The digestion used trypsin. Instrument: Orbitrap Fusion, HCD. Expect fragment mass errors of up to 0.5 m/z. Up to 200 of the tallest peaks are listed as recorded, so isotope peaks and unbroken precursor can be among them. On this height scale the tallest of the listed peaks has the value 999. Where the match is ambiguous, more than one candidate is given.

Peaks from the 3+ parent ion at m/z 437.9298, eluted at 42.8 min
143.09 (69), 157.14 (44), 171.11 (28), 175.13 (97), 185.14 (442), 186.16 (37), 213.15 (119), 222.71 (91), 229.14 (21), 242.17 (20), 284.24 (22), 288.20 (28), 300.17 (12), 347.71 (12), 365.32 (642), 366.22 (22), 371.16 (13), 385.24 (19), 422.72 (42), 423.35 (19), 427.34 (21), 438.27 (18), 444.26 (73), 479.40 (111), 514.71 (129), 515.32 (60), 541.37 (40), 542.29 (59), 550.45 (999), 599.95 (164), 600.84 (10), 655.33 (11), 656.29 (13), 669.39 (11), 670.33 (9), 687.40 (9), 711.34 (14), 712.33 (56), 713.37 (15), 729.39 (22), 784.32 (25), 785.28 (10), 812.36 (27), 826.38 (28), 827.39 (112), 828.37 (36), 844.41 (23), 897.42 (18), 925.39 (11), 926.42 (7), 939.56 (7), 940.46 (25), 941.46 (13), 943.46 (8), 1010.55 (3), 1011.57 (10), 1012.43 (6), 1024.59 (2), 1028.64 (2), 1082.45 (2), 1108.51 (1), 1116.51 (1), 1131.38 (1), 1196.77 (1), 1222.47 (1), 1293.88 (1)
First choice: LVAAIDGIDRIR
Chance of being right: 99%
Formula: C57H102N18O17
Calculated mass: 1310.7670 Da
Precursor mass error: +0.4 ppm
Residues whose order the peaks leave open: G7-D9
Peak assignments: 157.14 [y1-H2O]; 175.13 [y1]; 185.14 [a2]; 213.15 [b2]; 222.71 [y3^2]; 284.24 [b3]; 288.20 [y2]; 365.32 [y6^2]; 422.72 [y7^2]; 427.34 [y3-NH3]; 444.26 [y3]; 479.40 [y8^2]; 514.71 [y9^2]; 542.29 [y4-NH3]; 550.45 [y10^2]; 599.95 [y11^2]; 712.33 [y6-NH3]; 713.37 [y6-NH3 iso1]; 729.39 [y6]; 826.38 [y7-H2O]; 827.39 [y7-NH3]; 828.37 [y7-NH3 iso1]; 844.41 [y7]; 940.46 [y8-NH3]; 941.46 [y8-NH3 iso1]